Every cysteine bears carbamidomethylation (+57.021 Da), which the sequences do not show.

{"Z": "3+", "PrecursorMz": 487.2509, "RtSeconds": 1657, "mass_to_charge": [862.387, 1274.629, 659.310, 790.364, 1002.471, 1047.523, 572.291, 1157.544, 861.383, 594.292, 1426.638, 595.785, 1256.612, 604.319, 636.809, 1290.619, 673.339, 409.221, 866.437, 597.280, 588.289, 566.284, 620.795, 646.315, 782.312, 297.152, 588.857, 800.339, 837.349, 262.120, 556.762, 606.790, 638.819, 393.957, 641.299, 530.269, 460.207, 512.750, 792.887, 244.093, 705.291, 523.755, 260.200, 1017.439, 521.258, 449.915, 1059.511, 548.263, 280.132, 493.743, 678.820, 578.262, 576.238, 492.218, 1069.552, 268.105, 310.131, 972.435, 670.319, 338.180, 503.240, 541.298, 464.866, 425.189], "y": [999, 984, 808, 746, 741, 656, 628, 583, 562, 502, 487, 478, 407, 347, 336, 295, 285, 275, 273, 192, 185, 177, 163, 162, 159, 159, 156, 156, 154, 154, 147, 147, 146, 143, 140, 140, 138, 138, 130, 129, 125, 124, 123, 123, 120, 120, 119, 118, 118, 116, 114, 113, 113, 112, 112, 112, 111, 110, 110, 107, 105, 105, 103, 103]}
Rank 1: AVVMGHNFESQLK 0.90
PTMs: none
Calculated mass: 1458.7289 Da
Precursor error: +1.3 ppm
Share of listed intensity explained: 10%
Cleavages seen: 4 of 12
Protein match: UDP-N-acetylglucosamine 1-carboxyvinyltransferase (murA, A0A1M5KM26)
Position in protein: 370-382
Observed mass: 1458.731 Da
Explained peaks: 260.20 (y2), 521.26 (y9-H2O++), 530.27 (y9++), 595.79 (y10++), 604.32 (y5), 636.81 (y11-NH3++), 1059.51 (y9)

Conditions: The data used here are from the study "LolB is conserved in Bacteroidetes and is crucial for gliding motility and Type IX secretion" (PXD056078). Taxonomy: Flavobacterium johnsoniae. The enzyme used for digestion was trypsin. MS used: timsTOF Pro.